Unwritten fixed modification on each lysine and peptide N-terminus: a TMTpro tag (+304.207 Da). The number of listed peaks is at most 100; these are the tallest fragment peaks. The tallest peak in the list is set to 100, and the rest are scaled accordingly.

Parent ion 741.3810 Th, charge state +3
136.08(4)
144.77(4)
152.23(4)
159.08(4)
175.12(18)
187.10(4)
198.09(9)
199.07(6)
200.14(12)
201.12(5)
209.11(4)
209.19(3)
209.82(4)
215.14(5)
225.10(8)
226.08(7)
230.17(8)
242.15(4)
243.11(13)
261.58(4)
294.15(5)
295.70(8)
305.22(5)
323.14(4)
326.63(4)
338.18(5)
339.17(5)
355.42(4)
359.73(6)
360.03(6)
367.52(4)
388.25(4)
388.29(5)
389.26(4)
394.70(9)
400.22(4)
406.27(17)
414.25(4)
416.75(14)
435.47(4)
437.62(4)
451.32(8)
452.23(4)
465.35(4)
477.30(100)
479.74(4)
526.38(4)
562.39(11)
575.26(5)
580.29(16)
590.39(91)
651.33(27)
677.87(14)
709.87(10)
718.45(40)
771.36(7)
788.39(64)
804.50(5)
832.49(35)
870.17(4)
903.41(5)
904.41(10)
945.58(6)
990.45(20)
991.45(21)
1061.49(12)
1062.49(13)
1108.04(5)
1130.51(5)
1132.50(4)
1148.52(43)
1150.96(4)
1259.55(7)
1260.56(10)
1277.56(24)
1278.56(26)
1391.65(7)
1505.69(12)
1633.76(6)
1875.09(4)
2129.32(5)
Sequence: TAIQNLESASDHAQNYR, high
Error: +7.4 ppm | Backbone bonds with an ion: 16 of 16 | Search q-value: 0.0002 | Order taken from the database: none
Peak labels:
136.08 immonium Y
159.08 int. SA
175.12 y1
209.11 int. HA
242.15 int. IQ
243.11 int. QN
305.22 cleaved tag
338.18 y2
394.70 y6(2+)
406.27 b1
452.23 y3
477.30 b2
562.39 a3
580.29 y4
590.39 b3
651.33 y5
718.45 b4
771.36 y6-17
788.39 y6
804.50 a5
832.49 b5
903.41 y7
945.58 b6
990.45 y8
991.45 y8 13C
1061.49 y9
1062.49 y9 13C
1130.51 y10-18
1148.52 y10
1259.55 y11-18
1260.56 y11-18 13C
1277.56 y11
1278.56 y11 13C

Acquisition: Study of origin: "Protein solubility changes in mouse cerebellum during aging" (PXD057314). Sample from Mus musculus. Conditions of this sample: run type: fraction series; material: cerebellum; fraction: 54. Enzyme used for proteolysis: trypsin. Instrument: Orbitrap Exploris 480, HCD.